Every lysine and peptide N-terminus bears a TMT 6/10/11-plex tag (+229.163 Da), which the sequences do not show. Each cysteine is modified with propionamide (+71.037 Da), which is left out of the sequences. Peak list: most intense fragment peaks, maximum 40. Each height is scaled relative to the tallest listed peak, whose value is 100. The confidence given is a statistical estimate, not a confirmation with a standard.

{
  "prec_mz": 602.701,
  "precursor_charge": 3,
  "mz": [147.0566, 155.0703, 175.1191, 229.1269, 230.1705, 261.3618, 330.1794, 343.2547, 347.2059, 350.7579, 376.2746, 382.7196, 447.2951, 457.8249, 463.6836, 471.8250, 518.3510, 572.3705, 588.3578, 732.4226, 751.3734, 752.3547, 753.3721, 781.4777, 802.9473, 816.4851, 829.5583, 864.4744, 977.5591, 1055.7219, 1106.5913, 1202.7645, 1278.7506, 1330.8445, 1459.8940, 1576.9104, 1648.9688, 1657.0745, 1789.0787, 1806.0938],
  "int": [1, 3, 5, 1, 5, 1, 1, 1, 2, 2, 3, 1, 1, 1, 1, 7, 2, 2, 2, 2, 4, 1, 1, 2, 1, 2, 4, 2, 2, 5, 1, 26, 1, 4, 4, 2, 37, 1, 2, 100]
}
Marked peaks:
  1806.0938 precursor
  471.8250 b4++
  1055.7219 b5
  230.1705 whole tag
  175.1191 y1
  751.3734 y6
  1330.8445 b7
  829.5583 b3
  1459.8940 b8
  347.2059 y3
  350.7579 b2++
  732.4226 y10++
  977.5591 y8
  816.4851 b10++
  864.4744 y7
  343.2547 b1
  229.1269 y2-NH3
  1106.5913 y9
  330.1794 y3-NH3
Top hit: LKELIFQETAR
Reliability: firm
Next best: nothing close
Modifications: only the fixed ones
Intensity explained: 63%
Backbone bonds with an ion: 8 of 10
Observed mass: 1805.081 Da

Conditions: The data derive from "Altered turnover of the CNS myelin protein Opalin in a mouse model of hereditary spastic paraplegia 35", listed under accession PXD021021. Species of origin: Mus musculus. The sample: material: brain myelin; mixed conditions: wild type and FA2H knockout at 6, 13 and 17 months. The peptides result from digestion with trypsin. Which instrument? LTQ Orbitrap Velos. Fragments with a clear isotope pattern were recalculated as singly charged ions.